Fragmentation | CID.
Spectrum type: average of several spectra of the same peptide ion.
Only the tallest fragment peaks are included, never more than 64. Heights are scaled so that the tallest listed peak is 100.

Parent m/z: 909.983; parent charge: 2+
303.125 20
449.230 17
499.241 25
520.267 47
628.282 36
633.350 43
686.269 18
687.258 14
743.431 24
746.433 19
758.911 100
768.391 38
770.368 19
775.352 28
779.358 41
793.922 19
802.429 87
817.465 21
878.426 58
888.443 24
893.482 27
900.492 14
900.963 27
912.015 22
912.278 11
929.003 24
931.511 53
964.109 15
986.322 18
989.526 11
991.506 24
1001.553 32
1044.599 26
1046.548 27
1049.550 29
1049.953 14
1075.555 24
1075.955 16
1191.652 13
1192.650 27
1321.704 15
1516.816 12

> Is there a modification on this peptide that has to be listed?
No reportable modification.

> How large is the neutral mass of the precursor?
1817.951 Da; that is (m/z − 1.00728) times 2.

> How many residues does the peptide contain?
Peptide length = 17 residues.

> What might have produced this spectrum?
SQSPVEFINALIASQSK, 0.99

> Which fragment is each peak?
  303.125 b3
  449.230 y4
  499.241 b5
  520.267 y5
  628.282 b6
  633.350 y6
  746.433 y7
  758.911 y14^2
  775.352 b7
  793.922 y15-NH3^2
  802.429 y15^2
  817.465 y8
  888.443 b8
  900.963 parent-H2O^2
  931.511 y9
  1044.599 y10
  1191.652 y11
  1516.816 y14

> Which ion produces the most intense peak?
m/z 758.911 is identified as y14^2, representing the last 14 residues (PVEFINALIASQSK), charge 2+.

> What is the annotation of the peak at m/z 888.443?
What appears at m/z 888.443 is b8, namely the first 8 residues (SQSPVEFI), charge 1+.

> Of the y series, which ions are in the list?
y4, y5, y6, y7, y8, y9, y10, y11, y14 and y15.

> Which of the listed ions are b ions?
b3, b5, b6, b7 and b8.